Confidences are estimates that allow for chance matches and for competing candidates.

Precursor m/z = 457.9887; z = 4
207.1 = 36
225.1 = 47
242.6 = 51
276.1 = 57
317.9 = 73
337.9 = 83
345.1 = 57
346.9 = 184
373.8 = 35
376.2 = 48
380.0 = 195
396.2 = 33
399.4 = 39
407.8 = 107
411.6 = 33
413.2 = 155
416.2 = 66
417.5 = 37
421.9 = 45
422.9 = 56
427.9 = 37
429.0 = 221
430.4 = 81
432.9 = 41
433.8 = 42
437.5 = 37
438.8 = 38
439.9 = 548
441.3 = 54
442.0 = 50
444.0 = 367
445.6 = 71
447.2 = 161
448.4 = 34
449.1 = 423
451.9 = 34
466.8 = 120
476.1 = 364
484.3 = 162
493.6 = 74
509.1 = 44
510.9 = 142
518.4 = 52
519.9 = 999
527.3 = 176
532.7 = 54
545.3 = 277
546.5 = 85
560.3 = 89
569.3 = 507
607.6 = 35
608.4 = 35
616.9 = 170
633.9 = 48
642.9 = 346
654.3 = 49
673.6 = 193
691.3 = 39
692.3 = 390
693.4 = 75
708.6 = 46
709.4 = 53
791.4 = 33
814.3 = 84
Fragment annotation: 276.1 y2 +TR, 413.2 y3 +H, 484.3 y4 +A, 654.3 y6 +GI, 814.3 y7 +C[+57.0215], 407.8 y7 2+, 476.1 y8 2+ +H, 519.9 y9 2+ +S, 569.3 y10 2+ +V, 380.0 y10 3+, 642.9 y11 2+ +F, 429.0 y11 3+, 345.1 b1 +[+229.1629]-D, 545.3 b3 +VT, 692.3 b4 +F, 791.4 b5 +V, 439.9 b6 2+ +S, 616.9 b9 2+ +HC[+57.0215]G, 673.6 b10 2+ +I, 510.9 y9-H2O 2+, 560.3 y10-H2O 2+, 527.3 b3-H2O, 416.2 a2, 346.9 y9 3+ or b4 2+, 546.5 b3 isotope
Match: [+229.1629]-DVTFVSHC[+57.0215]GIAHTR, probability 99%
Calculated mass: 1827.9253 Da
Mass error: +0.2 ppm
Share of listed intensity explained: 67%
Bond coverage: 11 of 13
Protein match: Glutamine--fructose-6-phosphate aminotransferase [isomerizing] (GFA1, P14742)
Order not fixed by the main ion series: V2-T3, T13-R14

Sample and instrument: The sample material stems from Saccharomyces cerevisiae. Experimental condition: run type: fraction series; method: TMT 2-plex, multinotch SPS-MS3, Orbitrap Fusion; fraction: super-fraction 2. Fragment tolerance: 0.5 m/z.